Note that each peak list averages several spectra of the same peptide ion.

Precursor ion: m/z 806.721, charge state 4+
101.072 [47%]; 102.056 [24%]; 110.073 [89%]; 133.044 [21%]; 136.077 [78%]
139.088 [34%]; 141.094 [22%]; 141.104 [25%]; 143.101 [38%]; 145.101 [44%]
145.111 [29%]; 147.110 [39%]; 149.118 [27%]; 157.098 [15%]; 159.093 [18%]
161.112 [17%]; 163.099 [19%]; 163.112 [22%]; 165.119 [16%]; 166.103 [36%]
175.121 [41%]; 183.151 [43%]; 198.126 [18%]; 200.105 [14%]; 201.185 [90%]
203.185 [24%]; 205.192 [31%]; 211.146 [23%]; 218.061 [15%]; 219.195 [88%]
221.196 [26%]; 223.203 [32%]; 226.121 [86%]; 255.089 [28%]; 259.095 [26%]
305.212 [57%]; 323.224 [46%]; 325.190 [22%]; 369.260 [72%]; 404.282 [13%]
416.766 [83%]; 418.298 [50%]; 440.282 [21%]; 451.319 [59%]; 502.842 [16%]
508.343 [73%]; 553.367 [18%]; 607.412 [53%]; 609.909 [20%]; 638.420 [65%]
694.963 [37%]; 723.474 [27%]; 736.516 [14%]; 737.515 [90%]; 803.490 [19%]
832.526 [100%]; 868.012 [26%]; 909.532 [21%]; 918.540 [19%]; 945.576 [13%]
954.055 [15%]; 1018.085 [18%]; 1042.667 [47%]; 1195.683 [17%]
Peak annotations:
ion	m/z
y1 +K[iTRAQ8plex]	451.319
y2 +G	508.343
y3 +V	607.412
y5 +PQ	832.526
y5(2+)	416.766
y7 +PL	1042.667
b1 +[iTRAQ8plex]-K[iTRAQ8plex]	737.515
b1(2+)	369.260
b4(2+) +PGL	502.842
b5(2+) +T	553.367
b6(2+) +L	609.909
b7(2+) +G	638.420
b8(2+) +I	694.963
b9(2+) +G	723.474
b10(2+) +C[Carbamidomethyl]	803.490
b11(2+) +E	868.012
b12(2+) +T	918.540
b13(2+) +A	954.055
b14(2+) +Q	1018.085
b12-H2O(2+)	909.532
int PQV	325.190
immonium Q	101.072
immonium E	102.056
immonium C(cam)	133.044
tag ion	305.212
Peptide matches:
* [iTRAQ8plex]-K[iTRAQ8plex]PGLTLGIGC[Carbamidomethyl]ETAQFPLPQVGK[iTRAQ8plex] [99%]
Backbone bonds with an ion: 17 of 21
Protein match: Glutamate--cysteine ligase (gshA, P0A6W9)
Species: Escherichia coli
Residues the ladder does not order: P2-L4, P16-L17, P18-Q19

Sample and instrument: The sample under study is from Escherichia coli. Fragmentation was done with HCD.